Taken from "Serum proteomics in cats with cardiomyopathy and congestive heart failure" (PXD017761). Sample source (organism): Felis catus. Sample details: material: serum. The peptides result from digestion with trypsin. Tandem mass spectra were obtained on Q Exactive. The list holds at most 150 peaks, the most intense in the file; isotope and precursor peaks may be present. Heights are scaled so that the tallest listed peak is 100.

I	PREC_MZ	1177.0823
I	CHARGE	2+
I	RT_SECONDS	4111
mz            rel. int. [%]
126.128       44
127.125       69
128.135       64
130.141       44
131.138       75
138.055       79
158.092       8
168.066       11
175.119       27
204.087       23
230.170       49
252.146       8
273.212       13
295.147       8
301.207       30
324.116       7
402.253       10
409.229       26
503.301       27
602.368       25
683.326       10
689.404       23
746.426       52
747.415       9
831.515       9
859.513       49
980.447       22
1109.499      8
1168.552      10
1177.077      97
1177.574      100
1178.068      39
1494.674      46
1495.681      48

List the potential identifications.
(+229.16)-ATTVSGIPC(+57.02)QEWGAQEPHR 0.99

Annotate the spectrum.
175.12 → y1
409.23 → y3
1109.50 → y9
1494.67 → y12
301.21 → b1
402.25 → b2
503.30 → b3
602.37 → b4
689.40 → b5
746.43 → b6
859.51 → b7
158.09 → y1-NH3
295.15 → y2-NH3
273.21 → a1
831.52 → a7
1168.55 → precursor-NH3^2+
1177.08 → precursor^2+
230.17 → cleaved tag
126.13 → tag reporter
127.13 → tag reporter
128.14 → tag reporter
130.14 → tag reporter
131.14 → tag reporter
1177.57 → precursor^2+ M+1
1178.07 → precursor^2+ M+2
1495.68 → y12 M+1